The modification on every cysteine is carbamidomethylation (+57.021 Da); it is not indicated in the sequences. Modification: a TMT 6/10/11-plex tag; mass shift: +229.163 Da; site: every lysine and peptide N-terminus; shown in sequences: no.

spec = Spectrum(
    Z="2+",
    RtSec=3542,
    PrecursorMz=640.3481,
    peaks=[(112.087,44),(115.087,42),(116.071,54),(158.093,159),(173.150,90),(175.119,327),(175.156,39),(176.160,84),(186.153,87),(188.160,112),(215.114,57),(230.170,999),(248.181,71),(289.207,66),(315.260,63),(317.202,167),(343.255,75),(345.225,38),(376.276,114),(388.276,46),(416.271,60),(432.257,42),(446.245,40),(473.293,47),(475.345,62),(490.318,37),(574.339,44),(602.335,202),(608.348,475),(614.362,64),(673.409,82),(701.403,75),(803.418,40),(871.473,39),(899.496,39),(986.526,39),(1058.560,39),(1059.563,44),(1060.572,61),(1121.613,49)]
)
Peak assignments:
intact tag: 230.17
p-64^2: 608.35
y1: 175.12
b4: 602.34
b1: 317.20
y1-17: 158.09
a5: 673.41
b5: 701.40
a1: 289.21
y6-64: 614.36
b2: 416.27
y2-17: 215.11
b3: 473.29
a2: 388.28
a4: 574.34
Imm-R-17: 112.09
y4: 432.26
b7-64: 871.47
y9-64: 899.50
y3: 345.23
Possible sequences:
- SVGEVM[Oxidation]SIGR 99%
Theoretical neutral mass: 1278.6805 Da
Precursor mass error: +0.9 ppm
Explained intensity: 71%
Cleavages seen: 8 of 9
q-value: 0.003
Measured neutral mass: 1278.682 Da
Order not fixed by the main ion series: I8-G9

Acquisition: The sample was sourced from Emiliania huxleyi. Proteolysis: trypsin. For these measurements the instrument was Q Exactive HF and fragmentation was done by HCD.